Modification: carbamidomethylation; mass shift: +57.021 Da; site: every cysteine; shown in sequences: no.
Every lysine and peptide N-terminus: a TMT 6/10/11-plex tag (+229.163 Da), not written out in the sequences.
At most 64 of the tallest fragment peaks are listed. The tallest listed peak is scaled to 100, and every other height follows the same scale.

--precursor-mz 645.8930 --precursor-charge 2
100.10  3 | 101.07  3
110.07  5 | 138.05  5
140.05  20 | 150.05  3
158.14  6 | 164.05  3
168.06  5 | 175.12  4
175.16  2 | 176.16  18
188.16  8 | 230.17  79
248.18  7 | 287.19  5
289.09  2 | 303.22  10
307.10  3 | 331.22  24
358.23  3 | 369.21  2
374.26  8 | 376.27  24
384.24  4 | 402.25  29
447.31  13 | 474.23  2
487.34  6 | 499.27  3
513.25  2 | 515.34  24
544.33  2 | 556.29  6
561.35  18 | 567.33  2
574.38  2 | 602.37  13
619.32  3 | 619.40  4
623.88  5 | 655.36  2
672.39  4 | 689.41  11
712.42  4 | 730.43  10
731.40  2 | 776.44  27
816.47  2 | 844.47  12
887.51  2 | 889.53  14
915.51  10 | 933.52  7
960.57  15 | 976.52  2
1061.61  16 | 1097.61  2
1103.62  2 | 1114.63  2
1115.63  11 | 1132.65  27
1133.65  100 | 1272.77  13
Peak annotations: 376.27 = y1, 447.31 = y2, 561.35 = y3, 689.41 = y4, 776.44 = y5, 889.53 = y6, 960.57 = y7, 331.22 = b1, 402.25 = b2, 515.34 = b3, 602.37 = b4, 730.43 = b5, 844.47 = b6, 915.51 = b7, 544.33 = y3-NH3, 672.39 = y4-NH3, 384.24 = b2-H2O, 712.42 = b5-H2O, 303.22 = a1, 374.26 = a2, 487.34 = a3, 574.38 = a4, 816.47 = a6, 887.51 = a7, 101.07 = imm Q, 230.17 = tag ion
What it could be:
#1 TALSQNAK (prob. 99%)
Modified residues: only the fixed ones
Molecular formula: C50[13C]8H101N13[15N]2O17
Mass error: +0.4 ppm
Protein: Uncharacterized protein (NEMVEDRAFT_v1g240580, A7RTJ6)
Location: 224-231
Organism: Nematostella vectensis
Neutral mass: 1289.771 Da

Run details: Species sampled: Nematostella vectensis. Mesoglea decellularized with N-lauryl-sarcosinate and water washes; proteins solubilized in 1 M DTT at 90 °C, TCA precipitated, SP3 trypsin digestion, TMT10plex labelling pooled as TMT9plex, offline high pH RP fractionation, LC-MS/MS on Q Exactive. Conditions of this sample: material: decellularized mesoglea (extracellular matrix). Digestion: trypsin. The instrument was Q Exactive.